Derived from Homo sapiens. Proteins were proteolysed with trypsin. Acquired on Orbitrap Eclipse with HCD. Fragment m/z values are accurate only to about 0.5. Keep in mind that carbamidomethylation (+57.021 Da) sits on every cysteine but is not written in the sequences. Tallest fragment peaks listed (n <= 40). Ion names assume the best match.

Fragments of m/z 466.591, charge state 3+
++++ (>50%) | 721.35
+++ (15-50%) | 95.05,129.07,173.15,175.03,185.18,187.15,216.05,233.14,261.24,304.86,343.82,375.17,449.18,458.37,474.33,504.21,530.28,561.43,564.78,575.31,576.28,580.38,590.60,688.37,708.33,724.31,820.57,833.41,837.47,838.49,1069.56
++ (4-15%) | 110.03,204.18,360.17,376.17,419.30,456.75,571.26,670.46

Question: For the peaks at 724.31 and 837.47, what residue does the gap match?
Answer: The gap comes to 113.16. The residue that fits is leucine or isoleucine (L/I), residue mass 113.08.

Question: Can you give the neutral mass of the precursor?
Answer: M = (m/z − 1.00728) × 3 = 1396.751 Da.

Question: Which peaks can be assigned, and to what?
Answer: 261.24 -> y2+, 530.28 -> y5+, 724.31 -> y7+, 837.47 -> y8+, 419.30 -> y8++, 1069.56 -> y10+, 561.43 -> b5+, 129.07 -> y1-H2O+, 173.15 -> a2+, 110.03 -> immonium H, 838.49 -> y8+ M+1

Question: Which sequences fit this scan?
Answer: {"LSQTMLGHVGLNK": "high"}

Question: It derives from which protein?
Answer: High affinity 3',5'-cyclic-AMP phosphodiesterase 7A (PDE7A, Q13946), residues 436 to 448.

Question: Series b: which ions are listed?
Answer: b5.

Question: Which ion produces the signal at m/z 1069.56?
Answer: The peak at m/z 1069.56 comes from y10+, that is, the last 10 residues (TMLGHVGLNK), charge 1+.

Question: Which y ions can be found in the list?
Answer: y2, y5, y7, y8 and y10.